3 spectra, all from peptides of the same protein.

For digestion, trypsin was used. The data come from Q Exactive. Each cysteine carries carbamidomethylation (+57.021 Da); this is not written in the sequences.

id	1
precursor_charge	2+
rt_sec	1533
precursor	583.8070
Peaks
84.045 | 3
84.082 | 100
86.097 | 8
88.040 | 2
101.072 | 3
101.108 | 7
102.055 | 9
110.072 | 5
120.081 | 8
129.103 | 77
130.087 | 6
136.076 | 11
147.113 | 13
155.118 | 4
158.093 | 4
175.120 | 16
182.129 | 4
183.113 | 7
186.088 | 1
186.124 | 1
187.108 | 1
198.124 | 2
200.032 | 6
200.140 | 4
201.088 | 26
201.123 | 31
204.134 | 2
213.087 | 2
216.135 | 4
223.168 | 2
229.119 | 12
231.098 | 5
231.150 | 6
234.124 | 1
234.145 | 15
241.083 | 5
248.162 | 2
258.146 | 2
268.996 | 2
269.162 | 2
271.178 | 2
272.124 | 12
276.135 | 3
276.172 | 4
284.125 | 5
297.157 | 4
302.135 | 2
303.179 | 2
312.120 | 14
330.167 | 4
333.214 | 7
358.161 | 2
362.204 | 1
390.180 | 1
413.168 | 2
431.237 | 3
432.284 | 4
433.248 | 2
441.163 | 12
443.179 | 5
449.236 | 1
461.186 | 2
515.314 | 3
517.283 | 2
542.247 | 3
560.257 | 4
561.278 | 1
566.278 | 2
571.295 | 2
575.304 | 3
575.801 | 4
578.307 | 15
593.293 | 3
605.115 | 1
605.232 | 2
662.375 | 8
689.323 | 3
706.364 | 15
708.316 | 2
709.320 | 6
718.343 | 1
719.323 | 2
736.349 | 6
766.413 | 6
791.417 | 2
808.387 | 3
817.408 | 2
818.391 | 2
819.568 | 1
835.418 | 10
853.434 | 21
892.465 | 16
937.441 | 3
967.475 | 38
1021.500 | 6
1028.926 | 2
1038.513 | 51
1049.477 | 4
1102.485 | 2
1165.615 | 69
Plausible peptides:
- KANFQFQQR (99%)
Peaks accounted for: y1 at 175.120, y2 at 303.179, y3 at 431.237, y4 at 578.307, y5 at 706.364, y6 at 853.434, y7 at 967.475, y8 at 1038.513, b2 at 200.140, y1-NH3 at 158.093, y4-NH3 at 561.278, b2-H2O at 182.129, b2-NH3 at 183.113, b3-NH3 at 297.157, b5-H2O at 571.295, a1 at 101.108, internal NFQ at 390.180, Q-NH3 immonium at 84.045, K-NH3 immonium at 84.082, Q immonium at 101.072, F immonium at 120.081
Probable co-eluting peptide: KFTETEVVSK (2+, m/z 584.32): y1 at 147.113, y2 at 234.145, b2 at 276.172, y3 at 333.214, y4 at 432.284, y6 at 662.375, b6 at 736.349, y7 at 791.417, b7 at 835.418, y8 at 892.465

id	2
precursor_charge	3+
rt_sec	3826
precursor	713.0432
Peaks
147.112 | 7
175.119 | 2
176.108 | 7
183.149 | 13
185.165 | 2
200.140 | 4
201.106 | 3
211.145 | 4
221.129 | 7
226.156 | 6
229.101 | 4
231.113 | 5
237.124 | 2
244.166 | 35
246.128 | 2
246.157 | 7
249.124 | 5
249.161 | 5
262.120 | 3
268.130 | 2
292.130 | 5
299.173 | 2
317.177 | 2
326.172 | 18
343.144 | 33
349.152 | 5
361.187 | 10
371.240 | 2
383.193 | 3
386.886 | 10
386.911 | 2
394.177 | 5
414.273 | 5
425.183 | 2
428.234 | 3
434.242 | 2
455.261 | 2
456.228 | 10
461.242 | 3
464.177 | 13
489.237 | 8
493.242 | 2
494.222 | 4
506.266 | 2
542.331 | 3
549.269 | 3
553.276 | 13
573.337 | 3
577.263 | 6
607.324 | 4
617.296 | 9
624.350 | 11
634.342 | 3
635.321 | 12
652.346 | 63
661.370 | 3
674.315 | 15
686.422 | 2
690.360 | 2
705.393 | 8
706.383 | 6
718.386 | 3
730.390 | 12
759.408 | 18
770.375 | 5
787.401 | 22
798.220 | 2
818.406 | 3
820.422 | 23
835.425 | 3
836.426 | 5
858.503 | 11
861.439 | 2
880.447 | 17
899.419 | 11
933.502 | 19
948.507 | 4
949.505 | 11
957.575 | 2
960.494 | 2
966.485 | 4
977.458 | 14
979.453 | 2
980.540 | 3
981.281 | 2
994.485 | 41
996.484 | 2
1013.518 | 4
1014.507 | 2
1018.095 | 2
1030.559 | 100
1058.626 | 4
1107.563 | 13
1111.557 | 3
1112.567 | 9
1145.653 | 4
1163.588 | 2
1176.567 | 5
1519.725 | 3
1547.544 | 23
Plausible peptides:
- KYNFVPMNLPLDYQGIPK (99%)
Peaks accounted for: y1 at 147.112, y2 at 244.166, y4 at 414.273, y5 at 542.331, y6 at 705.393, y7 at 820.422, y8 at 933.502, y9 at 1030.559, b4 at 553.276, b5 at 652.346, b7 at 880.447, b8 at 994.485, b9 at 1107.563, y2-H2O at 226.156, y9-NH3 at 1013.518, b5-H2O at 634.342, b5-NH3 at 635.321, b8-NH3 at 977.458, b8-NH3²⁺ at 489.237, a5 at 624.350, a8 at 966.485, internal LP-CO at 183.149, internal PM-CO at 201.106, internal LP at 211.145, internal PM at 229.101, internal NF at 262.120, internal YQ at 292.130, internal QGI at 299.173, internal PLD at 326.172, internal PMN at 343.144, internal YQG at 349.152, internal NFV at 361.187, internal YNF at 425.183, internal PMNL at 456.228, internal DYQG at 464.177, internal PLDYQ at 617.296, internal PLDYQG at 674.315

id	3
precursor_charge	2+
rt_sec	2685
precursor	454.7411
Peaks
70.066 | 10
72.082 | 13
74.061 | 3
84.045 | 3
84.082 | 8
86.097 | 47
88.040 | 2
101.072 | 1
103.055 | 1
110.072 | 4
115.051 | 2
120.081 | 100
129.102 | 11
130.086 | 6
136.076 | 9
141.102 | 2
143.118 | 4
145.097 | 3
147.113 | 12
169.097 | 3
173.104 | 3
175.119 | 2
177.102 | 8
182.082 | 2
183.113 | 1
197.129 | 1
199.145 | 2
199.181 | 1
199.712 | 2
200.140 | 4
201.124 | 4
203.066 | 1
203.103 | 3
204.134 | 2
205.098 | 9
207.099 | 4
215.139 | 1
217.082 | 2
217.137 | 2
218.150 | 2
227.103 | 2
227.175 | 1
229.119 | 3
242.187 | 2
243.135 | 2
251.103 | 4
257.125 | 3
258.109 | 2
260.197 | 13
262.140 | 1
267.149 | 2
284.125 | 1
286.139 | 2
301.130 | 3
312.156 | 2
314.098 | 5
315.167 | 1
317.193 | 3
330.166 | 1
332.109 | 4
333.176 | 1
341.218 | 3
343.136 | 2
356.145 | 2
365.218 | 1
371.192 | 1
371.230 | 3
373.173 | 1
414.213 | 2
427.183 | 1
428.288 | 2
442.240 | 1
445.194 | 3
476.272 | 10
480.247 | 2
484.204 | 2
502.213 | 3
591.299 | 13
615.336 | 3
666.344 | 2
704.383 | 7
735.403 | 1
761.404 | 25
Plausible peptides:
- FGLDSELK (99%)
Peaks accounted for: y1 at 147.113, y2 at 260.197, y4 at 476.272, y5 at 591.299, y6 at 704.383, y7 at 761.404, b2 at 205.098, y1-H2O at 129.102, y1-NH3 at 130.086, y2-H2O at 242.187, y3-H2O at 371.230, a2 at 177.102, internal LD-CO at 201.124, internal DS at 203.066, internal EL-CO at 215.139, internal SE at 217.082, internal LD at 229.119, internal EL at 243.135, internal GLD at 286.139, internal SEL-H2O at 312.156, internal DSE-H2O at 314.098, internal SEL at 330.166, internal DSE at 332.109, internal GLDS at 373.173, internal LDSE at 445.194, E-H2O immonium at 84.045, K-NH3 immonium at 84.082, L/I immonium at 86.097, D immonium at 88.040, F immonium at 120.081

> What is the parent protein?
ATPase (FUT82_06440, A0A0B7GUZ4, Treponema phagedenis).

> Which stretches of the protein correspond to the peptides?
KANFQFQQR (29-37), FGLDSELK (181-188), KYNFVPMNLPLDYQGIPK (189-206).

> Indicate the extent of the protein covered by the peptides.
A total of 35 of 660 residues (5%).